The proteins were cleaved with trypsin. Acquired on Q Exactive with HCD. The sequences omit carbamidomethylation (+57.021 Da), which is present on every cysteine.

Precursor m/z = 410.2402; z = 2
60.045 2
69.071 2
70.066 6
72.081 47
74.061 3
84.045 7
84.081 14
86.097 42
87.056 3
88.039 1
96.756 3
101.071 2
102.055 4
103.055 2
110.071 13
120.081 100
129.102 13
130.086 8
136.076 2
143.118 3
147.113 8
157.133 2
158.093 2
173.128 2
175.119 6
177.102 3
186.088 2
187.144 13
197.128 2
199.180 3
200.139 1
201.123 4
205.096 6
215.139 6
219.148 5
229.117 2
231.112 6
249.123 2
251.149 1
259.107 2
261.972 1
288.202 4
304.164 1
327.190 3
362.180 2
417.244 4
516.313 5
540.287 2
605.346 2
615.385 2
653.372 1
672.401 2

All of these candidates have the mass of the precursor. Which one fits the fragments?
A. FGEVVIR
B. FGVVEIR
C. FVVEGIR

B fits best.

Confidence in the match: 0.99
Assignments: y1 = 175.12, y2 = 288.20, y3 = 417.24, y4 = 516.31, y5 = 615.39, y6 = 672.40, b2 = 205.10, b3 = 304.16, y1-NH3 = 158.09, a2 = 177.10, int VE-CO = 201.12, int VE = 229.12, Imm-V = 72.08, Imm-E-H2O = 84.05, Imm-L/I = 86.10, Imm-E = 102.06, Imm-F = 120.08